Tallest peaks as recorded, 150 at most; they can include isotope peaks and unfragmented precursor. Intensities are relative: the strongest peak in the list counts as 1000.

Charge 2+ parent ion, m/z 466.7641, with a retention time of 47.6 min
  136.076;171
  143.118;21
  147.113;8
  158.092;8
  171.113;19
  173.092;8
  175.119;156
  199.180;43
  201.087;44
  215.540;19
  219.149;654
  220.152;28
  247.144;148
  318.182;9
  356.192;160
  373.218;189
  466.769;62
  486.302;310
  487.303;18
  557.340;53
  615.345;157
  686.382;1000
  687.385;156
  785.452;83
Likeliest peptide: FVAEIPTR (prob. 99%)
PTMs: none
Formula: C43H69N11O12
Precursor error: +1.0 ppm
Intensity explained: 90%
Cleavages seen: 6 of 7
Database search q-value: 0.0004
Peak annotations: int(VA-CO) at 143.118, y1-NH3 at 158.092, int(VA) at 171.113, int(AE-CO) at 173.092, y1 at 175.119, int(AE) at 201.087, a2 at 219.149, a2 M+1 at 220.152, b2 at 247.144, b3 at 318.182, y3-NH3 at 356.192, y3 at 373.218, y4 at 486.302, y4 M+1 at 487.303, y5 at 615.345, y6 at 686.382, y6 M+1 at 687.385, y7 at 785.452

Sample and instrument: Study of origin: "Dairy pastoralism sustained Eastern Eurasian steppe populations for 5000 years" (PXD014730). Sample conditions: organism: Homo sapiens (ancient); material: dental calculus; extract: demineralized, SP3 protein extraction. Peptides were produced with trypsin as the protease. MS used: Q Exactive.